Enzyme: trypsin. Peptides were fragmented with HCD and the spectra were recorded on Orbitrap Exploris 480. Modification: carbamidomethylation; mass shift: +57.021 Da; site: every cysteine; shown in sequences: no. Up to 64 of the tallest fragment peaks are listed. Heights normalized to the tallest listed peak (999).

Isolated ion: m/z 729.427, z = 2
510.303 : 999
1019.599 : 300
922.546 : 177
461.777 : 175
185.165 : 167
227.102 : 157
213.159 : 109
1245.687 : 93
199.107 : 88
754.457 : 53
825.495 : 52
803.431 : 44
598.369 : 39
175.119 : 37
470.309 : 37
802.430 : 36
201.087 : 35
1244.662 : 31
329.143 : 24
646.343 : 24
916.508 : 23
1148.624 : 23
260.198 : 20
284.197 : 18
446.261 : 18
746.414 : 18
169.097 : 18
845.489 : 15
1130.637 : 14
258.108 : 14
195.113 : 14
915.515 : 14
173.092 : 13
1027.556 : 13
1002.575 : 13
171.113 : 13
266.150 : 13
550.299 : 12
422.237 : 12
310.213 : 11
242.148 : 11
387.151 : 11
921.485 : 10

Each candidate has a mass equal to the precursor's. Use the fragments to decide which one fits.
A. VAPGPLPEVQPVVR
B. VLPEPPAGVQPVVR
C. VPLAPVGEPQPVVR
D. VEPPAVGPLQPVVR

Final answer: B, VLPEPPAGVQPVVR. The counts of b and y ions that match are 5 for A, 12 for B, 5 for C and 3 for D.

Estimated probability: 99%
Annotation:
m/z 169.097: int(PA)
m/z 175.119: y1
m/z 185.165: a2
m/z 195.113: int(PP)
m/z 199.107: int(PE-28)
m/z 213.159: b2
m/z 227.102: int(PE)
m/z 266.150: int(PPA)
m/z 310.213: b3
m/z 422.237: int(PPAGV)
m/z 461.777: y9^2
m/z 470.309: y4
m/z 510.303: y10^2
m/z 550.299: int(PPAGVQ)
m/z 598.369: y5
m/z 754.457: y7
m/z 825.495: y8
m/z 922.546: y9
m/z 1002.575: y10-17
m/z 1019.599: y10
m/z 1130.637: y11-18
m/z 1245.687: y12
Likely co-fragmented peptide: IVAEQLGVAEADIK, charge 2, m/z 728.41; its peaks: y2 260.198, b3 284.197, y4 446.261, y6 646.343, y8 802.430, y9 915.515